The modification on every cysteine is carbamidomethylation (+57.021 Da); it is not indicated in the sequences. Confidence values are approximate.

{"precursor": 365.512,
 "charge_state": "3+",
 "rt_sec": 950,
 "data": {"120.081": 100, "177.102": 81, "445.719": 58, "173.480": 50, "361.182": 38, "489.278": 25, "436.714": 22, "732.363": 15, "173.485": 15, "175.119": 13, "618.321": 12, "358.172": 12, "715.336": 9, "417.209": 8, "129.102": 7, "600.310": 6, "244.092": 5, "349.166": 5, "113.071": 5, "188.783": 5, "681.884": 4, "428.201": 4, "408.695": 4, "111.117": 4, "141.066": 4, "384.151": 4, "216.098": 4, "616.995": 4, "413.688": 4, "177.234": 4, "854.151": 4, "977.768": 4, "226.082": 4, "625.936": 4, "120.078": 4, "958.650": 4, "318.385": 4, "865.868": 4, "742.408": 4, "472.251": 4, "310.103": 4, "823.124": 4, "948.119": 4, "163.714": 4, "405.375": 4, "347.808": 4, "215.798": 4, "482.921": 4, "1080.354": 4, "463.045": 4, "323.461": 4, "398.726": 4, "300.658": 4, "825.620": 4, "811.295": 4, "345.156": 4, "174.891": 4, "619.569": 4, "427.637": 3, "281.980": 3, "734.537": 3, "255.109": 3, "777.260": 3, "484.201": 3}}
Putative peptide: GFGTNEKGER, 0.99
Modified residues: none
From protein: 3-isopropylmalate dehydrogenase (CHLRE_07g325400v5, A8I7N8)
Measured neutral mass: 1093.514 Da
Residues the ladder does not order: G1-F2, G8-E9
Identified fragments: {"120.081": "imm F", "175.119": "y1", "177.102": "a2", "216.098": "TN internal", "226.082": "NE-H2O internal", "244.092": "NE internal", "300.658": "y5-H2O++", "345.156": "b4-H2O", "358.172": "y6-NH3++", "361.182": "y3", "408.695": "y7-NH3++", "417.209": "y7++", "436.714": "y8-H2O++", "445.719": "y8++", "472.251": "y4-NH3", "489.278": "y4", "600.310": "y5-H2O", "618.321": "y5", "715.336": "y6-NH3", "732.363": "y6"}

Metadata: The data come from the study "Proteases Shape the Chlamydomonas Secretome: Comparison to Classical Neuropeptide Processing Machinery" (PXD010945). Sampled organism(s): Chlamydomonas reinhardtii. Conditions of this sample: material: soluble secretome of mating gametes; extract: SDS-PAGE gel slice, tryptic digest. Protein digestion was performed with trypsin. The spectra come from Orbitrap Fusion, and fragmentation was by HCD.